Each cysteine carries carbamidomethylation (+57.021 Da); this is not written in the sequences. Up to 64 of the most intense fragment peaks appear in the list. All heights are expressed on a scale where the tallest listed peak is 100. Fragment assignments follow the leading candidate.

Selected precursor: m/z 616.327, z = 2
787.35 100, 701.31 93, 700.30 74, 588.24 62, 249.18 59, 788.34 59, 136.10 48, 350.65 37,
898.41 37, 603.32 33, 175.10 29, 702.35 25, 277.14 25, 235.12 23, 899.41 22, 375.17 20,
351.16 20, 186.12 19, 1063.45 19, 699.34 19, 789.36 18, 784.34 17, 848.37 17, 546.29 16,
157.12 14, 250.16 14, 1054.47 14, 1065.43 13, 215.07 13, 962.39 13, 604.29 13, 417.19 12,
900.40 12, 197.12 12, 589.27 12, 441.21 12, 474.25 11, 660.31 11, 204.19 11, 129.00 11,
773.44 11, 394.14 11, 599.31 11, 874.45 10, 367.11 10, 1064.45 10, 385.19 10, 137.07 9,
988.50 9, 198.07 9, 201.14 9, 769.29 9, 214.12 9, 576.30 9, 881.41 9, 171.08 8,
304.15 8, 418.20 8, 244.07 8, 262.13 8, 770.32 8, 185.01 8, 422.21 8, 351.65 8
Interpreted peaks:
y1 175.10
y2 304.15
y3 375.17
y4 474.25
y5 588.24
y6 701.31
y6²⁺ 351.16
y7 848.37
y8 962.39
b2 171.08
y1-H2O 157.12
b4-NH3 367.11
y5 M+1 589.27
y6 M+1 702.35
Possible peptides:
1. IGVNM[Oxidation]INVAER, very strong
Bonds covered: 9 of 10
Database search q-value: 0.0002
From protein: Cysteine synthase (Tery_1235, Q116I9)
Protein's organism: Trichodesmium erythraeum
Residues the ladder does not order: I1-G2

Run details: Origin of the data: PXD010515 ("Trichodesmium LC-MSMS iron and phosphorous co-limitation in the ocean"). Sample organism: Trichodesmium erythraeum IMS101. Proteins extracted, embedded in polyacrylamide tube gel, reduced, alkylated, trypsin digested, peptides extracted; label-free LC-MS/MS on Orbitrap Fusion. Recorded for this sample: strain: IMS101. The digestion used trypsin. The instrument was Orbitrap Fusion. MS2 resolution: low (0.5 m/z tolerance).